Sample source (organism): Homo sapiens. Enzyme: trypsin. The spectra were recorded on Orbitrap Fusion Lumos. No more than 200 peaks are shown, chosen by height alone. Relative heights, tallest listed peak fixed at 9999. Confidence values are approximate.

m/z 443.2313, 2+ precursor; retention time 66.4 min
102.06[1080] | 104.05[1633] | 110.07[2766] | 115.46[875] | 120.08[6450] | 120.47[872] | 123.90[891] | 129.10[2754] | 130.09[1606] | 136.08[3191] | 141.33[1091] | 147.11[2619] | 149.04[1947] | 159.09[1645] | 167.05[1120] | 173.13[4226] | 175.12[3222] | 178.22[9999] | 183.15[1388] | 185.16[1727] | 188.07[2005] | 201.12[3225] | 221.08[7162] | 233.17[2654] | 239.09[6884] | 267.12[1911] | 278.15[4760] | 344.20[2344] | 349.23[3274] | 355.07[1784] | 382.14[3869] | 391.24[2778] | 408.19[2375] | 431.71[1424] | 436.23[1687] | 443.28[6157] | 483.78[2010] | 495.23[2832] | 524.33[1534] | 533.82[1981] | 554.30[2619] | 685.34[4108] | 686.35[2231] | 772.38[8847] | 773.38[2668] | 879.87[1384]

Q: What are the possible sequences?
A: LSMYLMK - 99%

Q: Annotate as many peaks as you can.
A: 104.05 M immonium | 129.10 y1-H2O | 130.09 y1-NH3 | 136.08 Y immonium | 147.11 y1 | 173.13 a2 | 201.12 b2 | 278.15 y2 | 382.14 SMY internal | 391.24 y3 | 408.19 MYL internal | 495.23 b4 | 554.30 y4 | 685.34 y5 | 772.38 y6 | 773.38 y6 iso1